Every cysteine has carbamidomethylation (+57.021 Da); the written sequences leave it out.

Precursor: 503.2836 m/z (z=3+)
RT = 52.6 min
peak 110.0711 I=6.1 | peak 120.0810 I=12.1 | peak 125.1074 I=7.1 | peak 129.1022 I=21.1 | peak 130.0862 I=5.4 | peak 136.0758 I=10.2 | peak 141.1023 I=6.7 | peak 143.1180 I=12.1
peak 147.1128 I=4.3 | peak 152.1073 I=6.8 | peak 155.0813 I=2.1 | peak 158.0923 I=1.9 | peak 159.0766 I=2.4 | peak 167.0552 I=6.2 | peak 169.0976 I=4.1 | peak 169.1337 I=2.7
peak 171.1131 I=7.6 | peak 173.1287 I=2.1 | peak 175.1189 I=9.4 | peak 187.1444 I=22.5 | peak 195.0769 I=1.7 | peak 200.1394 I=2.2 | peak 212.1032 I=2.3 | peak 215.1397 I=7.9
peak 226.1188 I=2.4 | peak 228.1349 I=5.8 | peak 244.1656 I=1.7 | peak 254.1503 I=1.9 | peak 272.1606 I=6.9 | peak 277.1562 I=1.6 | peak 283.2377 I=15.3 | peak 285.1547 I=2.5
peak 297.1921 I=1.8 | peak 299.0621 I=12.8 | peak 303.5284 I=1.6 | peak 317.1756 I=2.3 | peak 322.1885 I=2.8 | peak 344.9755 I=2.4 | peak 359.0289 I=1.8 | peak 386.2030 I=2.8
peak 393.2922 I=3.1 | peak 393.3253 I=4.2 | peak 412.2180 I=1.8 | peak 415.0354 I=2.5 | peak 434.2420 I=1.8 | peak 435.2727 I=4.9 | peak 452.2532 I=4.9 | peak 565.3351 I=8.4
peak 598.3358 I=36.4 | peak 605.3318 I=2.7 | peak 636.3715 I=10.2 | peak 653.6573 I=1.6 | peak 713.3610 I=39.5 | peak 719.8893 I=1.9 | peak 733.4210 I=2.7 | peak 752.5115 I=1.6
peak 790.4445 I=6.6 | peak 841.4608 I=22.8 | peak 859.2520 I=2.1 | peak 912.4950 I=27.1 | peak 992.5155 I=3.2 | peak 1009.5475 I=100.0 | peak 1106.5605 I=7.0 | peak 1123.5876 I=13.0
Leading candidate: LTGLNPAKDYLFR (prob. 90%)
Calculated mass: 1506.8195 Da | Precursor mass error: +6.3 ppm | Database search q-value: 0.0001 | Source protein: Titin (A0A5K4F423) | Location: 2532-2544 | Organism: Schistosoma mansoni | Measured neutral mass: 1506.829 Da | Residues the ladder does not order: L1-T2
Annotation:
imm(F): 120.0810
imm(Y): 136.0758
PA-CO internal: 141.1023
GL-CO internal: 143.1180
y1-NH3: 158.0923
TG internal: 159.0766
PA internal: 169.0976
GL internal: 171.1131
y1: 175.1189
a2: 187.1444
AK internal: 200.1394
NP internal: 212.1032
b2: 215.1397
LN internal: 228.1349
a3: 244.1656
b3-H2O: 254.1503
b3: 272.1606
YL internal: 277.1562
GLN internal: 285.1547
PAK internal: 297.1921
y2: 322.1885
TGLN internal: 386.2030
PAKD internal: 412.2180
y3: 435.2727
y4: 598.3358
y5: 713.3610
y6: 841.4608
y7: 912.4950
y8-NH3: 992.5155
y8: 1009.5475
y9-NH3: 1106.5605
y9: 1123.5876
Further peaks fit a co-eluting peptide: YKEALLGPALGTFK, 3+, precursor 503.29. Ions: y1 147.1128, y4 452.2532, y5 565.3351, b5 605.3318, y6 636.3715, y7 733.4210, y8 790.4445

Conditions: Material from Schistosoma mansoni was analysed. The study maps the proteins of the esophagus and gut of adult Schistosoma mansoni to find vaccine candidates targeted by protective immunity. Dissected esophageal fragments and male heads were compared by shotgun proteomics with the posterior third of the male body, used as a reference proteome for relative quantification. Sample details: material: esophageal fragment; time: adult, 45 days after mouse infection. The protein sample was treated with trypsin for digestion.